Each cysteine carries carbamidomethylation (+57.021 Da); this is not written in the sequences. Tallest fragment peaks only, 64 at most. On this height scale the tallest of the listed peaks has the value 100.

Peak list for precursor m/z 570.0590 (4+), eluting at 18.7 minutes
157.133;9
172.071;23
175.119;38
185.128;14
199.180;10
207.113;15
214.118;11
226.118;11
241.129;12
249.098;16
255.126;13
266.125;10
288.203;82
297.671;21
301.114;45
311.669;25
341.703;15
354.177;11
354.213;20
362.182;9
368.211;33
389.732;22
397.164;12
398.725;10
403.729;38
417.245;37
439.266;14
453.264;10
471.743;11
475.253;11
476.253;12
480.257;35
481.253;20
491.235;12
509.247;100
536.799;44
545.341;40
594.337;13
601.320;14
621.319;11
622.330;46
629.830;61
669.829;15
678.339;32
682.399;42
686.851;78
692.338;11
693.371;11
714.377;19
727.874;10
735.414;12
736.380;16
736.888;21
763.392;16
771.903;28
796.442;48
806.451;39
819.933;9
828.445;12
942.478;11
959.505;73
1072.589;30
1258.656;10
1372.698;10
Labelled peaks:
157.133 int(LA-CO)
172.071 int(NG)
175.119 y(1)
185.128 int(LA)
214.118 int(VN)
226.118 b(2)-H2O
255.126 b(4)++
266.125 int(QH)
288.203 y(2)
301.114 int(NGE)
311.669 b(5)++
341.703 y(5)++
354.177 b(3)-H2O
368.211 b(6)++
398.725 y(6)++
403.729 b(7)++
417.245 y(3)
453.264 b(8)++
471.743 y(7)-NH3++
480.257 y(7)++
481.253 a(4)
491.235 b(4)-H2O
509.247 b(4)
536.799 y(8)++
545.341 y(4)
594.337 a(5)
601.320 y(9)++
621.319 y(10)-NH3++
622.330 b(5)
629.830 y(10)++
678.339 y(11)-NH3++
682.399 y(5)
686.851 y(11)++
727.874 y(12)-NH3++
735.414 b(6)
736.380 y(12)++
736.888 y(12)++ isotope
763.392 y(13)-NH3++
771.903 y(13)++
796.442 y(6)
806.451 b(7)
819.933 y(14)-NH3++
828.445 y(14)++
942.478 y(7)-NH3
959.505 y(7)
1072.589 y(8)
1258.656 y(10)
1372.698 y(11)
What it could be:
1. DKQHILAVNGEIYNHKELR (firm, 99%)
Elemental formula: C100H161N31O30 | Calculated monoisotopic mass: 2276.2026 Da | Precursor mass error: +1.9 ppm | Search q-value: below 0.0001 | Protein: asparagine synthase (glutamine-hydrolyzing) (asnB, B6EHL2) | Protein's organism: Aliivibrio salmonicida

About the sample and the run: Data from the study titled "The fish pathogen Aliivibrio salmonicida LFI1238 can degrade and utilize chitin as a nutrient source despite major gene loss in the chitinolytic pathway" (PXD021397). Sample source (organism): Aliivibrio salmonicida LFI1238. Protein cleavage by trypsin. Instrument: Q Exactive (fragmentation by HCD).